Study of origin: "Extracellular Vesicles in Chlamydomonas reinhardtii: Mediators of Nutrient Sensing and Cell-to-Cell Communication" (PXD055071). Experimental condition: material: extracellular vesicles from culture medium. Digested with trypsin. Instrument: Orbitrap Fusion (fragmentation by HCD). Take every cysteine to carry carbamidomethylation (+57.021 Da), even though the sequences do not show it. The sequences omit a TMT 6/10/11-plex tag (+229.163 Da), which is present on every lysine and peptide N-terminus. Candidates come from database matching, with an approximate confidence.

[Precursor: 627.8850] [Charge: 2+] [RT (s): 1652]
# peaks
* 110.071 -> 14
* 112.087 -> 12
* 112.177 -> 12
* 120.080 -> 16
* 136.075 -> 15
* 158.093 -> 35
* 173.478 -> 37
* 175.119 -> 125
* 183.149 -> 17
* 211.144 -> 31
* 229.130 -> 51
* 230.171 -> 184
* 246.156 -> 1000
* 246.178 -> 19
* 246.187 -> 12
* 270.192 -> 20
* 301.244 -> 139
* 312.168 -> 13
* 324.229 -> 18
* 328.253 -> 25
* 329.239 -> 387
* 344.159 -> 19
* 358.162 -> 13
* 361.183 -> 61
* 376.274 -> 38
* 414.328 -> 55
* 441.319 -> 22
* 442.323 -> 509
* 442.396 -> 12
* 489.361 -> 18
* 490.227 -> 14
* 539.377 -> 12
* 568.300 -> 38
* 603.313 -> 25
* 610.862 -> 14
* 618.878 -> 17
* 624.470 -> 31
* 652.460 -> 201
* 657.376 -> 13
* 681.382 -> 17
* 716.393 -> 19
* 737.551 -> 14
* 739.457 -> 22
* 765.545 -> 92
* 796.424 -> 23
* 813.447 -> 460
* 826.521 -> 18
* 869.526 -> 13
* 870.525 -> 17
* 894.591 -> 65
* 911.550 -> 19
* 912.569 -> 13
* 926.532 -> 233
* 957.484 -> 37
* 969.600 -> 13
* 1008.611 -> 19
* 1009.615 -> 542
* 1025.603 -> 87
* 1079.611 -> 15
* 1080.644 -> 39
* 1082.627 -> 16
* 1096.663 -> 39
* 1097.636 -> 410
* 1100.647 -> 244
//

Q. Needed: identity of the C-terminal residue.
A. R (arginine).

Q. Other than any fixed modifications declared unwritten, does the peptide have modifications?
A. No reportable modification.

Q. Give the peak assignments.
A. 175.119 (y1+) | 246.156 (y2+) | 361.183 (y3+) | 490.227 (y4+) | 603.313 (y5+) | 716.393 (y6+) | 813.447 (y7+) | 926.532 (y8+) | 329.239 (b1+) | 442.323 (b2+) | 539.377 (b3+) | 652.460 (b4+) | 765.545 (b5+) | 894.591 (b6+) | 1009.615 (b7+) | 1080.644 (b8+) | 158.093 (y1-NH3+) | 229.130 (y2-NH3+) | 344.159 (y3-NH3+) | 796.424 (y7-NH3+) | 301.244 (a1+) | 414.328 (a2+) | 737.551 (a5+) | 618.878 (prec-H2O++) | 183.149 (internal IP-CO) | 211.144 (internal IP) | 324.229 (internal IPI) | 358.162 (internal IED) | 568.300 (internal PIIED) | 112.087 (immonium R-NH3) | 230.171 (whole tag)

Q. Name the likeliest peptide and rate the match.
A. VIPIIEDAR (0.99)

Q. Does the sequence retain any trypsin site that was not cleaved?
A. It has none.

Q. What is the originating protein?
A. rRNA 2'-O-methyltransferase fibrillarin (CHLRE_02g077300v5, A8IA86), residues 204 to 212.